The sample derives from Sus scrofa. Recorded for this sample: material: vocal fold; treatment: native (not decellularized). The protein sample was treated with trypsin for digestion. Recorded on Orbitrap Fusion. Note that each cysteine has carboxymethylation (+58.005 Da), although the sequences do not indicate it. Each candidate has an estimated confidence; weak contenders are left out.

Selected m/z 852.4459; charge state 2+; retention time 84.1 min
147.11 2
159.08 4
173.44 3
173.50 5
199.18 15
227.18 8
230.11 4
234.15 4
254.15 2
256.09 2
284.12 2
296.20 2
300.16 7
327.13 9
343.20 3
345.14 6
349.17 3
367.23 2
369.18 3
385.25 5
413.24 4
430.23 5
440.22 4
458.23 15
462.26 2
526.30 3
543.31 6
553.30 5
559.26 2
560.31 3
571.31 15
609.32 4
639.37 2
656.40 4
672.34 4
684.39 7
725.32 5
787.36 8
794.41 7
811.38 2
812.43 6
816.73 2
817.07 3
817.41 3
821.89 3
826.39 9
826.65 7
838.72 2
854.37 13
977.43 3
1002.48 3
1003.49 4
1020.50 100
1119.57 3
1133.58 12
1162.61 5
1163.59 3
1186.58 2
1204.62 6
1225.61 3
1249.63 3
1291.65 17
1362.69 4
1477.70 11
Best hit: ILN(deam)ASAIPEGQFIDSK [secure, 99%]
Chemical formula: C76H122N18O26 | Calculated mass: 1702.8778 Da | Explained intensity: 64% | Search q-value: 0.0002 | Neutral mass: 1702.877 Da
Ion assignments:
- 147.11: y1 +K
- 234.15: y2 +S
- 349.17: y3 +D
- 462.26: y4 +I
- 609.32: y5 +F
- 794.41: y7 +GQ
- 1020.50: y9 +PE
- 1133.58: y10 +I
- 1204.62: y11 +A
- 1291.65: y12 +S
- 1362.69: y13 +A
- 1477.70: y14 +N(deam)
- 227.18: b2 +IL
- 413.24: b4 +N(deam)A
- 571.31: b6 +SA
- 684.39: b7 +I
- 1002.48: y9-H2O
- 553.30: b6-H2O
- 1225.61: b12-NH3
- 199.18: a2
- 385.25: a4
- 543.31: a6
- 656.40: a7
- 159.08: AS internal
- 230.11: ASA internal
- 284.12: PEG internal
- 300.16: LN(deam)A internal
- 343.20: ASAI internal
- 345.14: N(deam)ASA internal